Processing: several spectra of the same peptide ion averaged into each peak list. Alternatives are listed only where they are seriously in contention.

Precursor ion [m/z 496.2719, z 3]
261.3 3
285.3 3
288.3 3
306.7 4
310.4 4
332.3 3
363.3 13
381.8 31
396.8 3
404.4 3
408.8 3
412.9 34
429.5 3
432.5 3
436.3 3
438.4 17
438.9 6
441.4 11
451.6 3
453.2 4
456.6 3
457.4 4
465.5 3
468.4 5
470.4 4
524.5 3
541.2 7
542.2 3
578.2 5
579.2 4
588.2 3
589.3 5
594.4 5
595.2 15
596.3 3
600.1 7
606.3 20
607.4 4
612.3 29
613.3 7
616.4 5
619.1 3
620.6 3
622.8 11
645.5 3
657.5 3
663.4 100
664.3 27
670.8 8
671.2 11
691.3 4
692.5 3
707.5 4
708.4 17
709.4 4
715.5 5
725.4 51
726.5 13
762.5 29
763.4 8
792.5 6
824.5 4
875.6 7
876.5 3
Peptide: NGALNAAIVGQPAYK
Confidence in the match: 99%
Modifications: none
Elemental formula: C66H107N19O20
Monoisotopic mass: 1485.7940 Da
Matched intensity: 74%
Cleavages seen: 7 of 14
From protein: Bifunctional aldehyde-alcohol dehydrogenase AdhE (adhE, P0A9Q7)
Location: 289-303
Order not shown by the fragments: N1-A3, L4-A6, Q11-Y14
Marked peaks:
261.3 3 ?
285.3 3 ?
288.3 3 ?
306.7 4 ?
310.4 4 ?
332.3 3 ?
363.3 13 b8²⁺ or y3-H2O
381.8 31 y7²⁺
396.8 3 ?
404.4 3 ?
408.8 3 ?
412.9 34 b9²⁺
429.5 3 ?
432.5 3 ?
436.3 3 ?
438.4 17 y8²⁺
438.9 6 ?
441.4 11 b10²⁺
451.6 3 ?
453.2 4 b5-NH3
456.6 3 ?
457.4 4 ?
465.5 3 ?
468.4 5 ?
470.4 4 ?
524.5 3 ?
541.2 7 b6
542.2 3 b6+i
578.2 5 ?
579.2 4 ?
588.2 3 ?
589.3 5 ?
594.4 5 ?
595.2 15 ?
596.3 3 ?
600.1 7 ?
606.3 20 y5
607.4 4 y5+i
612.3 29 b7
613.3 7 b7+i
616.4 5 ?
619.1 3 ?
620.6 3 ?
622.8 11 y12²⁺
645.5 3 ?
657.5 3 ?
663.4 100 y6
664.3 27 y6+i
670.8 8 ?
671.2 11 b14²⁺
691.3 4 ?
692.5 3 ?
707.5 4 ?
708.4 17 b8-NH3
709.4 4 b8-NH3+i
715.5 5 ?
725.4 51 b8
726.5 13 b8+i
762.5 29 y7
763.4 8 y7+i
792.5 6 ?
824.5 4 b9
875.6 7 y8
876.5 3 y8+i

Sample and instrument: This sample is of Escherichia coli origin. Frag. method: CID. Fragment tolerance: 0.5 m/z.